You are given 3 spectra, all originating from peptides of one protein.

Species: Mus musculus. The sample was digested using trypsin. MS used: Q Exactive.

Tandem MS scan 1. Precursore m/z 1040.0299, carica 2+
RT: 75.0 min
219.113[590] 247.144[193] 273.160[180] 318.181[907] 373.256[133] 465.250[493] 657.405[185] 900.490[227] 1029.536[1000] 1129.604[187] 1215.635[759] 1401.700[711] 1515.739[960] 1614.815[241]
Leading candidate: FAVFVNGESVEENANVVVR (0.99)
Annotation: 373.256 is y3 +VVR; 657.405 is y6 +ANV; 900.490 is y8 +EN; 1029.536 is y9 +E; 1215.635 is y11 +SV; 1401.700 is y13 +GE; 1515.739 is y14 +N; 1614.815 is y15 +V; 219.113 is b2 +FA; 318.181 is b3 +V; 465.250 is b4 +F; 247.144 is int(VF)

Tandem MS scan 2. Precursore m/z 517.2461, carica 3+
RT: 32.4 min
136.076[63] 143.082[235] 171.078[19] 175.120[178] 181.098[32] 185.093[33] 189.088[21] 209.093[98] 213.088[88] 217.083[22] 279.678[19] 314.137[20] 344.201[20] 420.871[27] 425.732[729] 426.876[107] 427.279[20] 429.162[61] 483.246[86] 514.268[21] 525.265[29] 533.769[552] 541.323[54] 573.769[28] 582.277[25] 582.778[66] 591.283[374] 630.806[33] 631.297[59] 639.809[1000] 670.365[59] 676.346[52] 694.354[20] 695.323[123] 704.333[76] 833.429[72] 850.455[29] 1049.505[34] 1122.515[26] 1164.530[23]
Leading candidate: AAEPDTDYENLRR (0.99)
Annotation: 175.120 is y1 +R; 279.678 is y4²⁺ +NLR; 344.201 is y5²⁺ +E; 850.455 is y6 +Y; 425.732 is y6²⁺; 483.246 is y7²⁺ +D; 533.769 is y8²⁺ +T; 591.283 is y9²⁺ +D; 639.809 is y10²⁺ +P; 426.876 is y10³⁺; 704.333 is y11²⁺ +E; 143.082 is b2 +AA; 427.279 is y3-NH3; 541.323 is y4-NH3; 670.365 is y5-NH3; 833.429 is y6-NH3; 1049.505 is y8-NH3; 1164.530 is y9-NH3; 582.277 is y9-H2O²⁺; 630.806 is y10-H2O²⁺; 631.297 is y10-NH3²⁺; 695.323 is y11-H2O²⁺; 185.093 is int(PD-CO); 189.088 is int(DT-CO); 213.088 is int(PD); 217.083 is int(DT); 314.137 is int(PDT); 429.162 is int(PDTD); 136.076 is imm Y

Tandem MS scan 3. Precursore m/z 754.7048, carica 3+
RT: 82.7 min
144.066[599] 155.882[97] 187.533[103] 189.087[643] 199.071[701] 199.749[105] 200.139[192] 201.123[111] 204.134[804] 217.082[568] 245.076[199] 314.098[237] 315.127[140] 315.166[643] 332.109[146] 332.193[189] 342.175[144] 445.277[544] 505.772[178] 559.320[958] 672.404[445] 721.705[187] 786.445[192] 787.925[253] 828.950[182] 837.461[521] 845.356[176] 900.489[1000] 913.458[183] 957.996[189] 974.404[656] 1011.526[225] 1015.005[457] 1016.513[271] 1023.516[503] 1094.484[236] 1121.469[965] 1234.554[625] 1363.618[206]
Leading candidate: DTDEEVREFLQNNLNLQGK (0.99)
Annotation: 204.134 is y2 +GK; 332.193 is y3 +Q; 445.277 is y4 +L; 559.320 is y5 +N; 672.404 is y6 +L; 786.445 is y7 +N; 900.489 is y8 +N; 1023.516 is y17²⁺; 217.082 is b2 +DT; 332.109 is b3 +D; 845.356 is b7; 974.404 is b8 +E; 1121.469 is b9 +F; 1234.554 is b10 +L; 315.166 is y3-NH3; 1011.526 is y9-NH3; 1015.005 is y17-NH3²⁺; 199.071 is b2-H2O; 314.098 is b3-H2O; 189.087 is a2; 245.076 is int(DE); 342.175 is int(NNL)

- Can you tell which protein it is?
  Ryanodine receptor 1 (Ryr1, E9PZQ0).